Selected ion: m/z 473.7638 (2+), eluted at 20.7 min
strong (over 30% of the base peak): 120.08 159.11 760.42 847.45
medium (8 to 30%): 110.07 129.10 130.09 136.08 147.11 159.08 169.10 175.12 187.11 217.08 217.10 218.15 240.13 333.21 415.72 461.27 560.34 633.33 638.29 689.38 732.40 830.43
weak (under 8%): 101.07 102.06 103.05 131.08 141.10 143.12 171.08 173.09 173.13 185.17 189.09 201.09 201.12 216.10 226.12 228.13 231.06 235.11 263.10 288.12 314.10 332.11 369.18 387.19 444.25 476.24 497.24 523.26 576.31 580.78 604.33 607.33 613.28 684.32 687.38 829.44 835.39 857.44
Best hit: VSAEVQSVK
Confidence: 99%
Modified residues: none | Formula: C40H71N11O15 | Share of listed intensity explained: 59% | Cleavages seen: 7 of 8 | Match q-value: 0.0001 | Protein: Macrophage scavenger receptor types I and II (Msr1, P30204) | Residues: 226-234 | Precursor neutral mass: 945.513 Da | Order taken from the database: S7-V8
Fragment ions:
- immonium Q, 101.07
- immonium E, 102.06
- y_1-H2O, 129.10
- y_1-NH3, 130.09
- int SA-CO, 131.08
- y_1, 147.11
- int SA, 159.08
- a_2, 159.11
- b_2-H2O, 169.10
- int AE-CO, 173.09
- b_2, 187.11
- int AE, 201.09
- int QS, 216.10
- int VQ, 228.13
- b_3-H2O, 240.13
- int SAE, 288.12
- y_3, 333.21
- b_4-H2O, 369.18
- b_4, 387.19
- y_8-NH3++, 415.72
- y_4-NH3, 444.25
- y_4, 461.27
- y_5, 560.34
- b_7-NH3, 684.32
- y_6, 689.38
- y_7, 760.42
- y_8-H2O, 829.44
- y_8-NH3, 830.43
- y_8, 847.45

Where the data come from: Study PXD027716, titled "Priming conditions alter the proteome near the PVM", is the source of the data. The sample was taken from Mus musculus. Digested with trypsin. Mass spectrometer Q Exactive HF, fragmentation HCD.